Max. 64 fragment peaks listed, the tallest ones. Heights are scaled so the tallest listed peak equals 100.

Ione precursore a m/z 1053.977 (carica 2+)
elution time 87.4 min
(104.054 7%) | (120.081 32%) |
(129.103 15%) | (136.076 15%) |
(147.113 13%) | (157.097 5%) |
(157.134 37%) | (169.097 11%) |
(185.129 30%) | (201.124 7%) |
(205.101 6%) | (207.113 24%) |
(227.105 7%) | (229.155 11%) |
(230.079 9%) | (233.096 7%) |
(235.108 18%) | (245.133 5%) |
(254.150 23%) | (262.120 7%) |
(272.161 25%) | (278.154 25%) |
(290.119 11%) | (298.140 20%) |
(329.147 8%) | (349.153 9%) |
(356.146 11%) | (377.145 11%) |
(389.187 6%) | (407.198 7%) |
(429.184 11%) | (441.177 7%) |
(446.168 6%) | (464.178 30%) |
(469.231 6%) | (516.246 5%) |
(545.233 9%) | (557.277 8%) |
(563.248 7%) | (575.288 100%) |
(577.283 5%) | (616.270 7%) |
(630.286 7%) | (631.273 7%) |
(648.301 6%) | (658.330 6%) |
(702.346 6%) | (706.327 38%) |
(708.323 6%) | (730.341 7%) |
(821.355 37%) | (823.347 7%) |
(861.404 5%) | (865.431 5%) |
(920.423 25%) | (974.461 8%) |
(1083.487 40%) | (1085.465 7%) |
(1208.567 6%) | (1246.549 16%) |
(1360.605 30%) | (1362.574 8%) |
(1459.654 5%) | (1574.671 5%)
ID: AISFNDVNYYVDMPAEMK (confident)
Modified residues: none; Theoretical neutral mass: 2105.9438 Da; Backbone bonds with an ion: 13 of 17; Source protein: ABC transporter domain-containing protein (AXG93_673s1320, A0A176WKS9); Protein positions: 915-932; Protein's organism: Marchantia polymorpha; Observed mass: 2105.939 Da; Stretches of unproven order: A1-I2, F4-D6, P14-A15
Peak annotations:
575.288 y5
1083.487 y9
706.327 y6
821.355 y7
157.134 a2
120.081 imm. F
464.178 int. SFND
1360.605 y11
185.129 b2
920.423 y8
278.154 y2
272.161 b3
207.113 int. SF-CO
254.150 b3-H2O
298.140 int. PAE
235.108 int. SF
1246.549 y10
136.076 imm. Y
129.103 y1-H2O
147.113 y1
377.145 int. FND
169.097 int. PA
429.184 int. MPAE
349.153 int. SFN
230.079 int. ND
329.147 int. NDV
557.277 y5-H2O
201.124 int. IS
262.120 int. FN
441.177 int. NYY
631.273 b6-NH3
407.198 y3
630.286 b6-H2O
104.054 imm. M
730.341 y12^2
389.187 y3-H2O
648.301 b6
1459.654 y12
516.246 b5-NH3
861.404 b8

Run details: The material is from Marchantia polymorpha. Proteolysis: trypsin. Setup: Q Exactive, HCD.